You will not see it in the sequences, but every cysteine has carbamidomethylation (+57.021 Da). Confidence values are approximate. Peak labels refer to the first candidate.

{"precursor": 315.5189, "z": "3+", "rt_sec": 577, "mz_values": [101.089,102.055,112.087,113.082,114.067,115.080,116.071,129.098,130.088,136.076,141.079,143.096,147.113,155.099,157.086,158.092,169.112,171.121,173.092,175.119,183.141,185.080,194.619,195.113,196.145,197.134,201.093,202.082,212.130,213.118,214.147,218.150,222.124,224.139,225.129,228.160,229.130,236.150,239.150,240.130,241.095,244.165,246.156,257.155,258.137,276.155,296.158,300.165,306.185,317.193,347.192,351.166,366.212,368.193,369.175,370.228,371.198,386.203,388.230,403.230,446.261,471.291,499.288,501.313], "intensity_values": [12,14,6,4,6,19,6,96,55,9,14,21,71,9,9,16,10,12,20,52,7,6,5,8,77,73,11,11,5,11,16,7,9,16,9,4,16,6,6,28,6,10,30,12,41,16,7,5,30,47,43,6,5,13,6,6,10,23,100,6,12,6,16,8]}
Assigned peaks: 147.11 = y1, 276.16 = y2, 347.19 = y3, 446.26 = y4, 386.20 = b3, 499.29 = b4, 130.09 = y1-NH3, 239.15 = b2-H2O, 368.19 = b3-H2O, 369.18 = b3-NH3, 471.29 = a4, 102.06 = immonium E
Interpretation: KQEIVAEK 98%
Modified residues: none; Theoretical neutral mass: 943.5338 Da; Mass error: +1.1 ppm; Share of listed intensity explained: 22%; Bonds covered: 5 of 7; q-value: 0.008; Protein: Coronin-1C (CORO1C, Q9ULV4); Position in protein: 205-212; Observed mass: 943.535 Da; Order not fixed by the main ion series: K1-E3

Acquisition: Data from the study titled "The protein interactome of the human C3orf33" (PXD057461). The analysed material came from Homo sapiens. Recorded for this sample: strain: U2OS; material: cells; genotype: stable expression of 3xFlag-tagged C3orf33; treatment: anti-Flag affinity purification; medium: DMEM high glucose with 10% FBS; extract: anti-Flag bead eluate (3xFlag peptide competition). The protease used was trypsin. Mass spectrometer used: Q Exactive.